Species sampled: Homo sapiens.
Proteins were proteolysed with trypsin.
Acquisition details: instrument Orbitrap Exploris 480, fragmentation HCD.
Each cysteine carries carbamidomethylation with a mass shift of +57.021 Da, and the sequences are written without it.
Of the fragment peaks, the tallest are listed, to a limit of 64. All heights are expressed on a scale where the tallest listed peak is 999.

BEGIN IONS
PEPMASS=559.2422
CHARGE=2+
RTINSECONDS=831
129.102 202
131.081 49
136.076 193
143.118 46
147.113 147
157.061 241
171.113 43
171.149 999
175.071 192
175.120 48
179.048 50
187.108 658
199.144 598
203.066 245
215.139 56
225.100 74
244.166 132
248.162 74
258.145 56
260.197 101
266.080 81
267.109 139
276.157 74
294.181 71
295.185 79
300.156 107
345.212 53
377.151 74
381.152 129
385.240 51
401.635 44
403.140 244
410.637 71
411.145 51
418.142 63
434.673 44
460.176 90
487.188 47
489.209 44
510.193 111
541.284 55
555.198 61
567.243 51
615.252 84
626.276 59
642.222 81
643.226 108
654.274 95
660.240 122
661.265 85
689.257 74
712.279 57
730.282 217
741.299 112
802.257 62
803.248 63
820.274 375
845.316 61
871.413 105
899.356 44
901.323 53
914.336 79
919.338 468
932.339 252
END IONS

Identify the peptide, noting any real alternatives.
VVVCQEHSC
Match probability: 99%

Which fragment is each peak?
a2 (171.149) | b2 (199.144) | y7 (919.338) | y6 (820.274) | y3 (403.140) | internal EH (267.109) | y5 (660.240) | y7++ (460.176) | y5-H2O (642.222) | y2 (266.080) | internal HS (225.100) | y6++ (410.637) | y6-NH3 (803.248) | internal CQE (418.142) | y6-H2O (802.257) | internal CQEH (555.198) | y7-H2O (901.323) | y1 (179.048) | y6-H2O++ (401.635)

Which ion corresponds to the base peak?
m/z 171.149 is assigned as a2, that is, the first 2 residues (VV), charge 1+, minus CO.

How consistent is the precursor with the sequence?
By calculation the m/z is 559.2419, which means an error of +0.6 ppm.